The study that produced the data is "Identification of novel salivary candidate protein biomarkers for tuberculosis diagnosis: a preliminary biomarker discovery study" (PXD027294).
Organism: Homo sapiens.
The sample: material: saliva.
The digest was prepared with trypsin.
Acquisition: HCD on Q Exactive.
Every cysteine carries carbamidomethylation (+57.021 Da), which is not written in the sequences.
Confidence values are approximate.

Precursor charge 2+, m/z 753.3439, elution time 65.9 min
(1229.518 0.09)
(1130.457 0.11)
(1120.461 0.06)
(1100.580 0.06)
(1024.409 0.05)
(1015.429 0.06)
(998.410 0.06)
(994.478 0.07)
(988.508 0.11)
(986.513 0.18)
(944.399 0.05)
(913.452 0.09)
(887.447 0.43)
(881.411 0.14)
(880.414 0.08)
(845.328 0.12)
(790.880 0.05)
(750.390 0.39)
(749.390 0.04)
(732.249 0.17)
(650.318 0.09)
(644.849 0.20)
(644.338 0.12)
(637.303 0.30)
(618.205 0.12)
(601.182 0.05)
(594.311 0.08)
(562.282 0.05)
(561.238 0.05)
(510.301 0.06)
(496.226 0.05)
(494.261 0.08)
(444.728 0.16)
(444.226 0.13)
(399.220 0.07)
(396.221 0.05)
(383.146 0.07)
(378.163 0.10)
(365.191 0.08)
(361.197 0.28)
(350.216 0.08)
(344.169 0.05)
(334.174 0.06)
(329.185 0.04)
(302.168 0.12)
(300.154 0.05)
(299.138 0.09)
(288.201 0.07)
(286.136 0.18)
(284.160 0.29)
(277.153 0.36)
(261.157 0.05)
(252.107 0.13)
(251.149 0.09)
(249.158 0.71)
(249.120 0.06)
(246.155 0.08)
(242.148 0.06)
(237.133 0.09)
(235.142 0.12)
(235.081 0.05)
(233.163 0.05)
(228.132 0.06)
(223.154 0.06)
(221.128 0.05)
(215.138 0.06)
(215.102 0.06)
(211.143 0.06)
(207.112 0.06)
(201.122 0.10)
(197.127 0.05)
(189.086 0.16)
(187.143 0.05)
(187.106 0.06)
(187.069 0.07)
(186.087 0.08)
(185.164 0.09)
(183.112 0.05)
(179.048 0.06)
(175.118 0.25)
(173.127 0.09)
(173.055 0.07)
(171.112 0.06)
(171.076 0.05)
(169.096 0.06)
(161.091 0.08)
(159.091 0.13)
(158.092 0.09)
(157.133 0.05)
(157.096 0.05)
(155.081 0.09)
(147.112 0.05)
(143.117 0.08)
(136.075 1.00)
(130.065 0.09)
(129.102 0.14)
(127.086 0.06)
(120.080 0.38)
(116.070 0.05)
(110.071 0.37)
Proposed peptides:
1. IYVDAVINHMCGN (90%)
PTMs: only the fixed ones; Formula: C64H100N18O20S2; Cleavages seen: 7 of 12; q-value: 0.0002; Precursor neutral mass: 1504.673 Da; Cleavage: one end was not made by the enzyme
Marked peaks: Imm-H (110.071); Imm-Y (136.075); y_2-17 (173.055); a_2 (249.158); b_2 (277.153); internal VDA (286.136); internal INH (365.191); internal YVD (378.163); internal NHM (383.146); internal DAVI (399.220); internal INHM (496.226); b_5 (562.282); y_5-17 (601.182); y_5 (618.205); y_6 (732.249); y_7 (845.328); y_8 (944.399); y_9-17 (998.410); y_9 (1015.429); y_10 (1130.457); y_11 (1229.518)